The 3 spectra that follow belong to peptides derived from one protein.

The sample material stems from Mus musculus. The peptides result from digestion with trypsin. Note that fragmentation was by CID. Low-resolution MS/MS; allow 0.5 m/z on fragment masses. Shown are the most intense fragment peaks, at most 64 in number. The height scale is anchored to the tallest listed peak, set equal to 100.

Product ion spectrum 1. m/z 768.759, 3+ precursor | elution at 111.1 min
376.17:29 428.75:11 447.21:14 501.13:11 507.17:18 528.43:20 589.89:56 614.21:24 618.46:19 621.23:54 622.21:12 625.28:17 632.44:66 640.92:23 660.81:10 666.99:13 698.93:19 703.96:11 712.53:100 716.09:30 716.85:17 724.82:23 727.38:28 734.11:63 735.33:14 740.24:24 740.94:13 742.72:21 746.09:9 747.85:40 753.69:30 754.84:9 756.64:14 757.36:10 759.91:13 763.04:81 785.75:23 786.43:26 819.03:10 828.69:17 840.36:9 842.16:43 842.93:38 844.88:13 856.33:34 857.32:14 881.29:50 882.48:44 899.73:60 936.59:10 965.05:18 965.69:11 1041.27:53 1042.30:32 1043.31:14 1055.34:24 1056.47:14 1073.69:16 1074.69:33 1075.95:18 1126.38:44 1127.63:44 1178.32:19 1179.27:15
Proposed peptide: [+229.1629]-SALLLEQAAHC[+57.0215]FINMK[+229.1629]
Confidence: 99%
Runners-up: none found
Labelled peaks:
376.17 29 y1+
428.75 11 n/a
447.21 14 n/a
501.13 11 b3+
507.17 18 y2+
528.43 20 b8++
589.89 56 y7++
614.21 24 b4+
618.46 19 n/a
621.23 54 y3+
622.21 12 y3+ isotope
625.28 17 y8++
632.44 66 b10++
640.92 23 n/a
660.81 10 y9++
666.99 13 n/a
698.93 19 n/a
703.96 11 n/a
712.53 100 b11++
716.09 30 n/a
716.85 17 n/a
724.82 23 y10++
727.38 28 b5+
734.11 63 y4+
735.33 14 n/a
740.24 24 n/a
740.94 13 n/a
742.72 21 n/a
746.09 9 n/a
747.85 40 n/a
753.69 30 n/a
754.84 9 n/a
756.64 14 n/a
757.36 10 n/a
759.91 13 n/a
763.04 81 n/a
785.75 23 b12++
786.43 26 n/a
819.03 10 n/a
828.69 17 n/a
840.36 9 n/a
842.16 43 b13++
842.93 38 n/a
844.88 13 n/a
856.33 34 b6+
857.32 14 b6+ isotope
881.29 50 y5+
882.48 44 n/a
899.73 60 b14++
936.59 10 n/a
965.05 18 b15++
965.69 11 n/a
1041.27 53 y6+
1042.30 32 y6+ isotope
1043.31 14 n/a
1055.34 24 b8+
1056.47 14 b8+ isotope
1073.69 16 n/a
1074.69 33 n/a
1075.95 18 n/a
1126.38 44 b9+
1127.63 44 n/a
1178.32 19 y7+
1179.27 15 y7+ isotope

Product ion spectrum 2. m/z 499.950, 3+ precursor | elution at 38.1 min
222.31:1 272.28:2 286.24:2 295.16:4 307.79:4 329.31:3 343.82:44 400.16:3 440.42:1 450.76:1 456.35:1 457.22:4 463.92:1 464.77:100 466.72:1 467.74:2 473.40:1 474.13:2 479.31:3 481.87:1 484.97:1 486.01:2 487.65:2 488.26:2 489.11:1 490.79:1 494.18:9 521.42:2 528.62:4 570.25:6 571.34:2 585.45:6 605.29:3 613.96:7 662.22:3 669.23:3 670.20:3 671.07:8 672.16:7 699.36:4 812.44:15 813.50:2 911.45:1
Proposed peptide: [+229.1629]-GRQDLEIQGPR
Confidence: 99%
Runners-up: none found
Labelled peaks:
222.31 1 n/a
272.28 2 n/a
286.24 2 n/a
295.16 4 n/a
307.79 4 n/a
329.31 3 y3+
343.82 44 b4++
400.16 3 b5++
440.42 1 n/a
450.76 1 n/a
456.35 1 n/a
457.22 4 y4+
463.92 1 n/a
464.77 100 n/a
466.72 1 n/a
467.74 2 n/a
473.40 1 n/a
474.13 2 n/a
479.31 3 n/a
481.87 1 n/a
484.97 1 n/a
486.01 2 n/a
487.65 2 n/a
488.26 2 n/a
489.11 1 n/a
490.79 1 n/a
494.18 9 p-H2O+++
521.42 2 b7++
528.62 4 n/a
570.25 6 y5+
571.34 2 b3+
585.45 6 b8++
605.29 3 n/a
613.96 7 b9++
662.22 3 n/a
669.23 3 b4-NH3+
670.20 3 n/a
671.07 8 n/a
672.16 7 n/a
699.36 4 y6+
812.44 15 y7+
813.50 2 y7+ isotope
911.45 1 n/a

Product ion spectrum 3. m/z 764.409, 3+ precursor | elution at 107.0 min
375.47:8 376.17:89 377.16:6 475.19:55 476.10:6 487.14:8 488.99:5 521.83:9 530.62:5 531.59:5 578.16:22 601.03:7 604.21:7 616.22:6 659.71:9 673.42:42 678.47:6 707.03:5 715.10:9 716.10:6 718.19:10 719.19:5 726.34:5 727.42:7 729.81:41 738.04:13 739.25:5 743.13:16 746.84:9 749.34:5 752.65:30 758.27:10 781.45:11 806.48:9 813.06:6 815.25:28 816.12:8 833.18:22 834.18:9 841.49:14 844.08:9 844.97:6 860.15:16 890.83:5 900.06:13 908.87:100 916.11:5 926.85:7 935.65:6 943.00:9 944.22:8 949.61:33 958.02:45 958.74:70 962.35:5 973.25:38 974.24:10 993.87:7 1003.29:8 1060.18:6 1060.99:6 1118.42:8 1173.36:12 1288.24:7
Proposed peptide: [+229.1629]-NSDSNLLSLDGLDNEVK[+229.1629]
Confidence: 99%
Runners-up: none found
Labelled peaks:
375.47 8 n/a
376.17 89 y1+
377.16 6 y1+ isotope
475.19 55 y2+
476.10 6 y2+ isotope
487.14 8 b7++
488.99 5 n/a
521.83 9 b8-H2O++
530.62 5 b8++
531.59 5 n/a
578.16 22 b9-H2O++
601.03 7 n/a
604.21 7 y3+
616.22 6 y9++
659.71 9 y10++
673.42 42 b11++
678.47 6 n/a
707.03 5 n/a
715.10 9 n/a
716.10 6 n/a
718.19 10 y4+
719.19 5 y4+ isotope
726.34 5 n/a
727.42 7 n/a
729.81 41 b12++
738.04 13 n/a
739.25 5 n/a
743.13 16 n/a
746.84 9 n/a
749.34 5 n/a
752.65 30 n/a
758.27 10 p-H2O+++
781.45 11 n/a
806.48 9 n/a
813.06 6 n/a
815.25 28 y5-H2O+
816.12 8 y5-H2O+ isotope
833.18 22 y5+
834.18 9 y5+ isotope
841.49 14 n/a
844.08 9 b14++
844.97 6 n/a
860.15 16 b6+
890.83 5 n/a
900.06 13 n/a
908.87 100 b15++
916.11 5 n/a
926.85 7 n/a
935.65 6 n/a
943.00 9 n/a
944.22 8 n/a
949.61 33 n/a
958.02 45 n/a
958.74 70 b16++
962.35 5 n/a
973.25 38 b7+
974.24 10 n/a
993.87 7 n/a
1003.29 8 y7+
1060.18 6 b8+
1060.99 6 n/a
1118.42 8 y8+
1173.36 12 b9+
1288.24 7 n/a

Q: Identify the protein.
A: Trafficking protein particle complex 8 (Trappc8, A0A286YCX6).

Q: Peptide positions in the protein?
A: NSDSNLLSLDGLDNEVK (272-288), SALLLEQAAHCFINMK (538-553), GRQDLEIQGPR (874-884).

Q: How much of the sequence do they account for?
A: 44 of its 1437 residues (3%).